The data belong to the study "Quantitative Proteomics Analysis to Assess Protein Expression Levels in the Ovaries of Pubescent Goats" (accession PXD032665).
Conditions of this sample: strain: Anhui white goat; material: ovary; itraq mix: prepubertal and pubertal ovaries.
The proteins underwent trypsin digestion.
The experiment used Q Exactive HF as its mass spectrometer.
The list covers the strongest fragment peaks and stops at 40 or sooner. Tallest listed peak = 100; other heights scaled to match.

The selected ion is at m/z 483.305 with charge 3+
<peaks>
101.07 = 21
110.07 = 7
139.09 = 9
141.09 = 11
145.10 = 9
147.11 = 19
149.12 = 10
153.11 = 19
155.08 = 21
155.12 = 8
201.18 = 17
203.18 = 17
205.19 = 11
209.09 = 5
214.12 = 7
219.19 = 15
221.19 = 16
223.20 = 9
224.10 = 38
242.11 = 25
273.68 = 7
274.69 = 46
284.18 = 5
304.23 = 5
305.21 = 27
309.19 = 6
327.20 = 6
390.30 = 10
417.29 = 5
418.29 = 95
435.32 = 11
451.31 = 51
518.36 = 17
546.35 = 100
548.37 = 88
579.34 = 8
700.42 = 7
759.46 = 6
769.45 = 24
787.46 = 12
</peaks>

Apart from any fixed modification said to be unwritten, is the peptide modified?
Yes, this peptide has an iTRAQ 8-plex tag on the N-terminus and an iTRAQ 8-plex tag on K8.

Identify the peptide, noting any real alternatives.
[iTRAQ8plex]-LQPGSIPK[iTRAQ8plex]
ID confidence: 0.99

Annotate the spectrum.
b2 (546.35), b1 (418.29), y2 (548.37), y1 (451.31), y2^2 (274.69), internal PGS-H2O (224.10), cleaved tag (305.21), internal PGS (242.11), b5-H2O (769.45), imm. Q (101.07), internal PG (155.08), a2 (518.36), b5 (787.46), a1 (390.30), b4 (700.42), a5 (759.46)

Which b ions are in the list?
b1, b2, b4 and b5.